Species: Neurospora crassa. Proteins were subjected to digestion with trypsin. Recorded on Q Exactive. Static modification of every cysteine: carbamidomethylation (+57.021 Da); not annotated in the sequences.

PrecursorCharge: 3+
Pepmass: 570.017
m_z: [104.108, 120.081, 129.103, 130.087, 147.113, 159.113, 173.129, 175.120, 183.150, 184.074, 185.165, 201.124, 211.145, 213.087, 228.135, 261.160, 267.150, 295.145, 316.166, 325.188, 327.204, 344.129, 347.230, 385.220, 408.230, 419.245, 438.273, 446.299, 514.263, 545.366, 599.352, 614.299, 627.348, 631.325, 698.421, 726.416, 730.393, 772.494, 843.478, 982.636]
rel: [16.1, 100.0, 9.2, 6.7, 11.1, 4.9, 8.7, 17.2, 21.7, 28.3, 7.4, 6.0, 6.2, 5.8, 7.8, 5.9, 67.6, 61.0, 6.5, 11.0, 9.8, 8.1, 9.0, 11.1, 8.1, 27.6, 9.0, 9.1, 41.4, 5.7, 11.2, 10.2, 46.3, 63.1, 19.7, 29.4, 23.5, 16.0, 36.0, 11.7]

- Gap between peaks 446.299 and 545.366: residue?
  It works out to 99.067, which fits valine (V) (residue mass 99.068).

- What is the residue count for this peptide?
  Its length is 15 residues.

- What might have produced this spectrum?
  RLDEIVPINLVVSLK
Confidence: 99%

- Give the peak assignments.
  129.103 (y(1)-H2O) | 130.087 (y(1)-NH3) | 147.113 (y(1)) | 325.188 (internal PIN) | 327.204 (internal NLV) | 347.230 (y(3)) | 385.220 (b(3)) | 438.273 (internal PINL) | 446.299 (y(4)) | 514.263 (b(4)) | 545.366 (y(5)) | 599.352 (a(5)) | 627.348 (b(5)) | 698.421 (a(6)) | 726.416 (b(6)) | 772.494 (y(7)) | 982.636 (y(9))

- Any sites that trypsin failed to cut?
  The chain stayed uncut after R1, which makes 1.

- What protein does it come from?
  GTP:AMP phosphotransferase, mitochondrial (ADK2, Q7SGV3), residues 156 to 170.